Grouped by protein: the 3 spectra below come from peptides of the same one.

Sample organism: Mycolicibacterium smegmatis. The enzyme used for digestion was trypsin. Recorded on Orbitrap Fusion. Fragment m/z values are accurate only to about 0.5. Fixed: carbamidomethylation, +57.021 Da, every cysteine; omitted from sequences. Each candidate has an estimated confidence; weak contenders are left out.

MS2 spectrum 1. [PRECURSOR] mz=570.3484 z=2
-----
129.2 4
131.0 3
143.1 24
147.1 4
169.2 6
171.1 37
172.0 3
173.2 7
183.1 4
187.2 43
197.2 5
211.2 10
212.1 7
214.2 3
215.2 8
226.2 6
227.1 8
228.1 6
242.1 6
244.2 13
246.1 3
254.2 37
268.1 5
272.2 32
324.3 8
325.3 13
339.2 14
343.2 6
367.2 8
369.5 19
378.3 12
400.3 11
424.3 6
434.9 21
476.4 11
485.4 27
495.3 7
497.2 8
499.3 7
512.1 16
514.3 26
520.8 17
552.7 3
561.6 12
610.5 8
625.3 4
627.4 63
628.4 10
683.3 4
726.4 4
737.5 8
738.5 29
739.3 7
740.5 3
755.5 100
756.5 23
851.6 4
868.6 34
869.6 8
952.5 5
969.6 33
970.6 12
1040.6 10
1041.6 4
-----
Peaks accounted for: y1 = 147.1, y3 = 400.3, y4 = 514.3, y5 = 627.4, y6 = 755.5, y6(2+) = 378.3, y7 = 868.6, y7(2+) = 434.9, y8 = 969.6, y9 = 1040.6, y9(2+) = 520.8, b2 = 171.1, b3 = 272.2, y1-18 = 129.2, y2-18 = 226.2, y2-17 = 227.1, y5-17 = 610.5, y6-18 = 737.5, y6-17 = 738.5, y7-17 = 851.6, y8-17 = 952.5, y8-18(2+) = 476.4, y9-18(2+) = 512.1, b3-18 = 254.2, b4-18 = 367.2, b5-18 = 495.3, a2 = 143.1, y2 or a3 = 244.2, y8(2+) or a5 = 485.4, parent-18(2+) = 561.6, y5+i = 628.4, y6-17+i = 739.3, y6+i = 756.5, y7+i = 869.6, y8+i = 970.6, y9+i = 1041.6
Peptide matches:
  VATIQLNRPK - 0.99

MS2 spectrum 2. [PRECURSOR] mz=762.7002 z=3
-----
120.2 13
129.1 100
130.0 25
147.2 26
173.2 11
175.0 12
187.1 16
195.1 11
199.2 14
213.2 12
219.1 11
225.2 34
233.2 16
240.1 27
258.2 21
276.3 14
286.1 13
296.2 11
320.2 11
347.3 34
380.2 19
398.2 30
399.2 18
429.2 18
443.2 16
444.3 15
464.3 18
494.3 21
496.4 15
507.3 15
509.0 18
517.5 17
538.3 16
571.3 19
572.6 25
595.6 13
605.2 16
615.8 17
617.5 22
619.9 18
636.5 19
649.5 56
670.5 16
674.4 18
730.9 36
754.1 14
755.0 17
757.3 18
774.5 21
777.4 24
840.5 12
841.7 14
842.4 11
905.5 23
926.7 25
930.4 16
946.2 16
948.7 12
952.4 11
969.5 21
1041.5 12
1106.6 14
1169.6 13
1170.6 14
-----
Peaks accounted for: y1 = 147.2, y2 = 276.3, y3 = 347.3, y4 = 494.3, y6 = 636.5, y8 = 840.5, y9 = 969.5, b3 = 398.2, b7 = 774.5, b11(2+) = 595.6, y1-18 = 129.1, y2-18 = 258.2, y9-17 = 952.4, a2 = 233.2, Imm-F = 120.2
Peptide matches:
  LFHSAFATADQKEGM(ox)AAFAEK - 0.99

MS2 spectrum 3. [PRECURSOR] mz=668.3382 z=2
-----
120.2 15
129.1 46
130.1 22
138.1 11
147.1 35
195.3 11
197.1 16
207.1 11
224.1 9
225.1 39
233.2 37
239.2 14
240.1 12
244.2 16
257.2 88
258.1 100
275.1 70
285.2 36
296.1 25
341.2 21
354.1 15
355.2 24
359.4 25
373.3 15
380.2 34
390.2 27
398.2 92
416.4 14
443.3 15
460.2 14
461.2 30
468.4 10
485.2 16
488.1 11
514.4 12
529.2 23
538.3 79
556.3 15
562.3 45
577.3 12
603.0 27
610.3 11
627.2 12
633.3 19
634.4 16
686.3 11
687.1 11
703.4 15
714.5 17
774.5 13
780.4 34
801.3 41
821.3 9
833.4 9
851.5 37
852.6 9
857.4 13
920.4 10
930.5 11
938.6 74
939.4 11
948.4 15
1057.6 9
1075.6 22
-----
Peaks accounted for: y1 = 147.1, y2 = 275.1, y3 = 390.2, y4 = 461.2, y5 = 562.3, y6 = 633.3, y7 = 780.4, y8 = 851.5, y9 = 938.6, y10 = 1075.6, b3 = 398.2, b4 = 485.2, b5 = 556.3, b6 = 703.4, b7 = 774.5, y1-18 = 129.1, y2-18 = 257.2, y2-17 = 258.1, y8-18 = 833.4, b3-18 = 380.2, b8-18 = 857.4, a2 = 233.2, b5-18 or y10(2+) = 538.3, Imm-F = 120.2, y8+i = 852.6, y9+i = 939.4
Peptide matches:
  LFHSAFATADQK - 0.99

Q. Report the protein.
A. Probable enoyl-CoA hydratase echA8 (MSMEG_5277, A0R2Y5).

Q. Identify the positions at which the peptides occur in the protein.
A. VATIQLNRPK (15-24), LFHSAFATADQK (230-241), LFHSAFATADQKEGMAAFAEK (230-250).

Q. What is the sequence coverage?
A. Sequence coverage: 31/258 residues, 12%.